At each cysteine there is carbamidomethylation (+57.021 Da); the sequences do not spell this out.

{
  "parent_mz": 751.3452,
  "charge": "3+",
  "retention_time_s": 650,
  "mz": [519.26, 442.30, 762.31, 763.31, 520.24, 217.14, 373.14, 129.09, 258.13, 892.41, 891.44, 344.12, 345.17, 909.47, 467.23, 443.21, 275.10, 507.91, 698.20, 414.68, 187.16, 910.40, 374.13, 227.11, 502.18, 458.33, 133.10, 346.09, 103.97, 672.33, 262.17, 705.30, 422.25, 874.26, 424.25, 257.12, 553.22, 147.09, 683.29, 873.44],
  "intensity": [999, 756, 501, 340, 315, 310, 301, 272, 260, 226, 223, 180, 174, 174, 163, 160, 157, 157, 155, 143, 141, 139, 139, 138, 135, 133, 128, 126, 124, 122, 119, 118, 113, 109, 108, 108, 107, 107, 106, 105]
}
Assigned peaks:
147.09: y1
275.10: y2
422.25: y3
519.26: y4
705.30: y6
762.31: y7
891.44: y8
892.41: y16(2+)
467.23: b8(2+)
129.09: y1-18
257.12: y2-18
258.13: y2-17
502.18: y4-17
873.44: y8-18
874.26: y8-17
227.11: b2-17
698.20: b6-17
672.33: b12-18(2+)
344.12: a3
103.97: imm. M
520.24: y4 isotope
Candidates: {"QDKPMDMSVLSEEGGEPFQK": "highly likely, 90%"}
Modifications: none
Elemental formula: C95H150N24O35S2
Monoisotopic mass: 2251.0137 Da
Precursor mass error: +0.0 ppm
Share of listed intensity explained: 55%
Backbone bonds with an ion: 9 of 19
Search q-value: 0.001
Stretches of unproven order: Q1-P4, M5-S8, V9-E12, G15-E16

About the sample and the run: Digestion was done with trypsin. The instrument in this experiment was Orbitrap Fusion Lumos. Fragment tolerance: 0.5 m/z.